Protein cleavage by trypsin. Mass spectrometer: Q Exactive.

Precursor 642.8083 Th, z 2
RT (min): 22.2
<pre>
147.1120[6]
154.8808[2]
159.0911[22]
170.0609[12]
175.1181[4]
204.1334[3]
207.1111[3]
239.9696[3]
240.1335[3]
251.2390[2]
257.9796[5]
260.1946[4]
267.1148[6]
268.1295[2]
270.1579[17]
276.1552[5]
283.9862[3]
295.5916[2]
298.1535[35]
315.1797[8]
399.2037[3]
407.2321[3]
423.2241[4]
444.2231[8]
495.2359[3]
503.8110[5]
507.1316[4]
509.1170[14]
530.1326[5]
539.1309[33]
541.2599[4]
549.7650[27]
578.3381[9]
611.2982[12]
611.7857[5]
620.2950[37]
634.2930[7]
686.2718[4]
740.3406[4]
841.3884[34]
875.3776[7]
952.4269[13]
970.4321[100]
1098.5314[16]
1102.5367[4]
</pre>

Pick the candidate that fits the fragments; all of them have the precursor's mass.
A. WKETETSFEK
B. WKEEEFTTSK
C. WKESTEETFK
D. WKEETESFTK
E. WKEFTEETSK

Option: A; peptide: WKETETSFEK. The matched b and y ions number 11 for A, 7 for B, 7 for C, 8 for D and 7 for E.

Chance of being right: 0.99
Marked peaks: 147.11 (y1), 276.16 (y2), 423.22 (y3), 611.30 (y5), 740.34 (y6), 841.39 (y7), 970.43 (y8), 1098.53 (y9), 549.77 (y9++), 315.18 (b2), 444.22 (b3), 952.43 (y8-H2O), 541.26 (y9-NH3++), 298.15 (b2-NH3), 634.29 (precursor-NH3++), 159.09 (imm(W))